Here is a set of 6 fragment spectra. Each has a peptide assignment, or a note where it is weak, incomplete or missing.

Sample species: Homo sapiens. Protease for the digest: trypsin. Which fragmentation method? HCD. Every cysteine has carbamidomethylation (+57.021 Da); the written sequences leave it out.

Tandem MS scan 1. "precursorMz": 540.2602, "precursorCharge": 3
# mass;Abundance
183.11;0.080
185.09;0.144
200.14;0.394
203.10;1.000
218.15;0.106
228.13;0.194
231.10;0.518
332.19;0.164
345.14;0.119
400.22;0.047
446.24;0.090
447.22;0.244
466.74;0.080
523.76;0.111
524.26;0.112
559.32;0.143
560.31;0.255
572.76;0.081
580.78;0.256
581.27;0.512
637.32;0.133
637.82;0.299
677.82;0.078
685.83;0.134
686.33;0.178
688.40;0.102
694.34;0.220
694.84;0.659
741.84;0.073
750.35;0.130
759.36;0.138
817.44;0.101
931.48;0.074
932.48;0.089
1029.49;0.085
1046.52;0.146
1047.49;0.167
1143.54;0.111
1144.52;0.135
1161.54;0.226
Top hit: TENLNDDEKLN[+0.9840]NAK (confidence 0.90); or TENLNDDEKLNN[+0.9840]AK (confidence 0.10)
The fragments leave the site open.
Modified residues: deamidation on N11 | Molecular formula: C65H107N19O29 | Share of listed intensity explained: 80% | Backbone bonds with an ion: 12 of 13 | Protein: Plastin-2 (LCP1, P13796) | Residues: 571-584 | Precursor neutral mass: 1617.759 Da
Fragment annotation under the best match:
- y2-H2O, 200.14
- a2, 203.10
- y2, 218.15
- internal NL, 228.13
- b2, 231.10
- y3, 332.19
- b3, 345.14
- y7-H2O++, 400.22
- y4, 447.22
- y8++, 466.74
- y9++, 524.26
- y5, 560.31
- y10-NH3++, 572.76
- y10++, 581.27
- y11++, 637.82
- y12-H2O++, 685.83
- y12-NH3++, 686.33
- y6, 688.40
- y12++, 694.84
- y13-H2O++, 750.35
- y13++, 759.36
- y7, 817.44
- y8, 932.48
- y9-H2O, 1029.49
- y9, 1047.49
- y10-H2O, 1143.54
- y10-NH3, 1144.52
- y10, 1161.54

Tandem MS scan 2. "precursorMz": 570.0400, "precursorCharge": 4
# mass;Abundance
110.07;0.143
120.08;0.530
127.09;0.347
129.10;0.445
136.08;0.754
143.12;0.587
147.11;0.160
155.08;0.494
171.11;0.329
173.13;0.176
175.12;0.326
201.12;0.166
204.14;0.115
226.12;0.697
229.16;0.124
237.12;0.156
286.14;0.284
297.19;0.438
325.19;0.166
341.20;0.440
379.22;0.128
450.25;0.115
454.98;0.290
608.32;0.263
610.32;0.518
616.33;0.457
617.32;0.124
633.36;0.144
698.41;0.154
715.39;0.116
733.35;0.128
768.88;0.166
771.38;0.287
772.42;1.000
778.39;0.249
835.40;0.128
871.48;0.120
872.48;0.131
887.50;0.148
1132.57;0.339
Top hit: GPAIGIDLGTTYSCVGVFQHGK (confidence 0.90)
Modified residues: only the fixed ones | Molecular formula: C101H157N27O31S | Share of listed intensity explained: 59% | Backbone bonds with an ion: 8 of 21 | Protein: Heat shock-related 70 kDa protein 2 (HSPA2, P54652) | Residues: 5-26 | Precursor neutral mass: 2276.131 Da
Fragment annotation:
- imm(H), 110.07
- imm(F), 120.08
- a2, 127.09
- y1-H2O, 129.10
- imm(Y), 136.08
- internal IG-CO, 143.12
- y1, 147.11
- b2, 155.08
- internal IG, 171.11
- y2, 204.14
- b3, 226.12
- internal GID, 286.14
- y3, 341.20
- y5, 616.33
- y6, 715.39
- y13-H2O++, 733.35
- y7, 772.42

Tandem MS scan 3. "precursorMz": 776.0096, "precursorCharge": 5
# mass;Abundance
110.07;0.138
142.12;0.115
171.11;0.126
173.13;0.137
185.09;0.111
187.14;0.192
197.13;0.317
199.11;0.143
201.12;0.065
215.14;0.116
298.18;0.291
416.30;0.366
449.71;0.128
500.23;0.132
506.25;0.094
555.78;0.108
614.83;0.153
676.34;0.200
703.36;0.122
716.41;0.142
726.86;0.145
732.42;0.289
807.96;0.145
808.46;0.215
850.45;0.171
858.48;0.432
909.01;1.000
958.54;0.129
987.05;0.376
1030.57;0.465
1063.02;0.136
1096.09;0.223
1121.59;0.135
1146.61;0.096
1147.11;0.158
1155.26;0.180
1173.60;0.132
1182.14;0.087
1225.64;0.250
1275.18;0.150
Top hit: LTTPTYGDLNHLVSATMSGVTTSLRFPGQLNADLRK as its M+1 isotope (confidence 0.85)
Modified residues: none | Molecular formula: C169H276N48O54S | Share of listed intensity explained: 73% | Backbone bonds with an ion: 14 of 35 | Protein: Tubulin beta-6 chain (TUBB6, Q9BUF5) | Residues: 217-252 | Precursor neutral mass: 3875.012 Da (M+1 peak)
Fragment annotation:
- imm(H), 110.07
- internal TP-CO, 171.11
- internal VT-CO, 173.13
- a2, 187.14
- b2-H2O, 197.13
- internal TP, 199.11
- internal VT, 201.12
- b2, 215.14
- b3-H2O, 298.18
- y3, 416.30
- y6, 716.41
- y14++, 807.96
- y14++ isotope, 808.46
- y24+++, 850.45
- y15++, 858.48
- y16++, 909.01
- y17++, 958.54
- y18++, 987.05
- y19++, 1030.57
- y20++, 1096.09
- y21++, 1146.61
- y21++ isotope, 1147.11
- y22++, 1182.14
- y23++, 1225.64
- y24++, 1275.18

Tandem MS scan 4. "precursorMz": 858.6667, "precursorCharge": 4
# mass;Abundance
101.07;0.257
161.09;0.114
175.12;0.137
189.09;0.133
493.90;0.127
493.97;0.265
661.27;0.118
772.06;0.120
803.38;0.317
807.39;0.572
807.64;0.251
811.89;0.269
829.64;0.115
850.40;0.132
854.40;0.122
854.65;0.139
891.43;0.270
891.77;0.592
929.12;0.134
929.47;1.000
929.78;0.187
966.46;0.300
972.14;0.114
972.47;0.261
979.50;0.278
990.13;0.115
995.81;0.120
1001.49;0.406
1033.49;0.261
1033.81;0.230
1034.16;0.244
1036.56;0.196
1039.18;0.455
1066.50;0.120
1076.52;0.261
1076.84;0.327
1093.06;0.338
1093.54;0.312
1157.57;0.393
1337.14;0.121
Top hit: TSQNSELNNMQDLVEDYKKKYEDEINKR (confidence 0.90)
Modified residues: none | Molecular formula: C144H231N41O54S | Share of listed intensity explained: 38% | Backbone bonds with an ion: 9 of 27 | Protein: Keratin, type II cytoskeletal 2 epidermal (KRT2, P35908) | Residues: 248-275 | Precursor neutral mass: 3430.638 Da
Fragment annotation:
- imm(Q), 101.07
- a2, 161.09
- y1, 175.12
- b2, 189.09
- prec-NH3++++, 854.40
- prec-NH3++++ isotope, 854.65
- y21+++, 891.43
- y21+++ isotope, 891.77
- y22+++, 929.12
- y14++, 929.47
- y23+++, 972.14
- y25+++, 1039.18
- y8, 1066.50
- y17++, 1093.06

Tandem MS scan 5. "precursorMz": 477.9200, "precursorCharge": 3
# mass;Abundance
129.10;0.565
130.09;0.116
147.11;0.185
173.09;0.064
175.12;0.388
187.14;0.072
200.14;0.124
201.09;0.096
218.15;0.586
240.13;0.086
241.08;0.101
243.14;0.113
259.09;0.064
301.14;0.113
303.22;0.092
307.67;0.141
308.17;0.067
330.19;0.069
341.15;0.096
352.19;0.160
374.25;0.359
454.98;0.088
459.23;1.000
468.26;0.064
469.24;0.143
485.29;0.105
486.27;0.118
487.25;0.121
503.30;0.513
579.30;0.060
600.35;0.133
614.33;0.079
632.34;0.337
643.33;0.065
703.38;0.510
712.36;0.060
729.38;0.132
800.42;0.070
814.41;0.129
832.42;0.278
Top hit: KQQ[+0.9840]TLEAEEAKR (confidence 0.65); or KQ[+0.9840]QTLEAEEAKR (confidence 0.35)
The fragments leave the site open.
Protein: Drebrin (DBN1, Q16643) | Residues: 238-249 | Precursor neutral mass: 1430.738 Da
Fragment annotation under the best match:
- internal EA-CO, 173.09
- y1, 175.12
- internal AK, 200.14
- internal EA, 201.09
- b2-NH3, 240.13
- internal EE-H2O, 241.08
- y4-H2O++, 243.14
- internal EE, 259.09
- y2, 303.22
- y5-H2O++, 307.67
- y6++, 352.19
- y3, 374.25
- b4-H2O, 469.24
- y4-H2O, 485.29
- y4-NH3, 486.27
- b4, 487.25
- y4, 503.30
- y10-H2O++, 579.30
- y5-H2O, 614.33
- y5, 632.34
- y6, 703.38
- b6, 729.38
- b7, 800.42
- y7-H2O, 814.41
- y7, 832.42

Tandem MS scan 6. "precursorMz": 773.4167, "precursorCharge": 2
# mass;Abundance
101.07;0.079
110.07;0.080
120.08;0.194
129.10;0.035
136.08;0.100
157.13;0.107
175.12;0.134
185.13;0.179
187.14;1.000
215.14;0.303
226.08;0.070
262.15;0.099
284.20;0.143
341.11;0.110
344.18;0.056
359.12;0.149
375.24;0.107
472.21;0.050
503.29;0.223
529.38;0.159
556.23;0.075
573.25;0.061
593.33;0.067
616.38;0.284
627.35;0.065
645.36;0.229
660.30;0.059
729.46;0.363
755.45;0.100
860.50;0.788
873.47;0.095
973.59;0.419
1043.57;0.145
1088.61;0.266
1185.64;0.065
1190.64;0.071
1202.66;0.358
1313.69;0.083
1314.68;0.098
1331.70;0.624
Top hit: TIQ[+0.9840]NDIMLLQLSR (confidence 0.99)
Modified residues: deamidation on Q3 | Molecular formula: C66H116N18O22S | Share of listed intensity explained: 74% | Backbone bonds with an ion: 11 of 12 | Protein: Cathepsin G (CTSG, P08311) | Residues: 104-116 | Precursor neutral mass: 1544.819 Da
Fragment annotation:
- imm(Q), 101.07
- y1, 175.12
- a2, 187.14
- b2, 215.14
- y2, 262.15
- b3, 344.18
- internal Q[+0.9840]ND, 359.12
- y3, 375.24
- internal IQ[+0.9840]ND, 472.21
- y4, 503.29
- b5-NH3, 556.23
- b5, 573.25
- y5, 616.38
- y6, 729.46
- y7, 860.50
- y8, 973.59
- y9, 1088.61
- y10-NH3, 1185.64
- y10, 1202.66
- y11-H2O, 1313.69
- y11-NH3, 1314.68
- y11, 1331.70